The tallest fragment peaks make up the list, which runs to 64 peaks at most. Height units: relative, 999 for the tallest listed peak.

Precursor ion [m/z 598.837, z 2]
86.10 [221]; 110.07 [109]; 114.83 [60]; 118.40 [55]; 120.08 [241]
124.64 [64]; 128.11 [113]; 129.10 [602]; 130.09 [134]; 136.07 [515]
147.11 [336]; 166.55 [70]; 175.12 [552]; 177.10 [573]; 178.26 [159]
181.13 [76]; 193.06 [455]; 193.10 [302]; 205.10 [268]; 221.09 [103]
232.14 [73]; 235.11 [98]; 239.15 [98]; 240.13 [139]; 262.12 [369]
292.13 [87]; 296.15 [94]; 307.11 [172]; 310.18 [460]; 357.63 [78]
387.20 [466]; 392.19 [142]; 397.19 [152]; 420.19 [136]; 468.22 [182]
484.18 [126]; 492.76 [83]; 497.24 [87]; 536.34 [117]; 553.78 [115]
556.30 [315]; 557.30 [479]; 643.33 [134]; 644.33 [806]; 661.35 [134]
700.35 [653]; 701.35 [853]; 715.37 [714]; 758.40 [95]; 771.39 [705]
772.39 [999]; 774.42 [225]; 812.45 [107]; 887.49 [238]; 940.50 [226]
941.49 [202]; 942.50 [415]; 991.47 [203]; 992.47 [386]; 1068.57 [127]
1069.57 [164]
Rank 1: KQQFELIYK
Est. probability: 99%
PTMs: none | Chemical formula: C57H89N13O15 | Calculated monoisotopic mass: 1195.6601 Da | Matched intensity: 24% | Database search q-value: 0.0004 | Neutral mass: 1195.659 Da | Residues whose order the peaks leave open: F4-E5
Peak identities: 147.11 [y_1 +K], 310.18 [y_2 +Y], 536.34 [y_4 +LI], 812.45 [y_6 +FE], 940.50 [y_7 +Q], 1068.57 [y_8 +Q], 774.42 [b_6], 887.49 [b_7 +I], 129.10 [y_1-H2O], 130.09 [y_1-NH3], 239.15 [b_2-H2O], 240.13 [b_2-NH3], 86.10 [imm(L/I)], 120.08 [imm(F)], 136.07 [imm(Y)], 1069.57 [y_8 13C]

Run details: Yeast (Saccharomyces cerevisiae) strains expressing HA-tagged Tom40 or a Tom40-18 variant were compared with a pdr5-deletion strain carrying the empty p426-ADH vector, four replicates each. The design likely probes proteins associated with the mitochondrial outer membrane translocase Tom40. Sample details: organism: Saccharomyces cerevisiae. Cleavage enzyme: trypsin. How were the ions fragmented? By HCD.